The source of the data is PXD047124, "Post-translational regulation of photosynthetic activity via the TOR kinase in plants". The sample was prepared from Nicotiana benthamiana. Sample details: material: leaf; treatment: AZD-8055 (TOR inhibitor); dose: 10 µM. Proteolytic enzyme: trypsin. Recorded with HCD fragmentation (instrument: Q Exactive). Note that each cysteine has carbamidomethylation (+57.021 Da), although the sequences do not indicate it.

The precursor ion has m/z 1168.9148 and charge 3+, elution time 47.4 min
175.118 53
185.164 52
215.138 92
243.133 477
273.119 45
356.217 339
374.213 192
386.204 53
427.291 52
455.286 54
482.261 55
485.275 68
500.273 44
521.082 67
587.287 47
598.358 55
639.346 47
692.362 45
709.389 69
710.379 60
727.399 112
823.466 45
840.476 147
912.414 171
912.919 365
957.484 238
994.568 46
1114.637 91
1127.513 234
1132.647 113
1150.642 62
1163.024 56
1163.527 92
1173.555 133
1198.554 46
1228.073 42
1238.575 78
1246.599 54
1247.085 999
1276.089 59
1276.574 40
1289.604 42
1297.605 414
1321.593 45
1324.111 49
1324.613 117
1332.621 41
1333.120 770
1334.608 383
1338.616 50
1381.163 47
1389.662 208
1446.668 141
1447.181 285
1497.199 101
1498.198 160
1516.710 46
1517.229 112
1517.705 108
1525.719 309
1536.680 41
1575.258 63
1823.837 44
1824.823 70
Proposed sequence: IEIVGTNIATPAAPAFNGAFGFGDTN(deam)GGPRTDQAR [0.95]
Mass error: +4.5 ppm
Source protein: ALY protein (aly, Q68VB5)
Location: 165-199
Neutral mass: 3503.723 Da
Order not fixed by the main ion series: I1-E2, P14-N17, G18-D24, T25-N26, G27-D32, Q33-A34
Assigned peaks: 175.118 [y(1)]; 374.213 [y(3)]; 957.484 [y(9)]; 1173.555 [y(11)]; 587.287 [y(11)^2]; 1824.823 [y(18)]; 912.919 [y(18)^2]; 1127.513 [y(22)^2]; 1163.024 [y(23)^2]; 1198.554 [y(24)^2]; 1247.085 [y(25)^2]; 1297.605 [y(26)^2]; 1333.120 [y(27)^2]; 1389.662 [y(28)^2]; 1446.668 [y(29)^2]; 1497.199 [y(30)^2]; 1525.719 [y(31)^2]; 1575.258 [y(32)^2]; 243.133 [b(2)]; 356.217 [b(3)]; 455.286 [b(4)]; 727.399 [b(7)]; 840.476 [b(8)]; 1238.575 [y(25)-NH3^2]; 1324.111 [y(27)-H2O^2]; 1324.613 [y(27)-NH3^2]; 1381.163 [y(28)-NH3^2]; 1516.710 [y(31)-H2O^2]; 709.389 [b(7)-H2O]; 710.379 [b(7)-NH3]; 823.466 [b(8)-NH3]; 994.568 [b(10)-H2O]; 215.138 [a(2)]; 427.291 [a(4)]; 273.119 [internal GTN]; 386.204 [internal GTNI]; 1163.527 [y(23)^2+i]; 1447.181 [y(29)^2+i]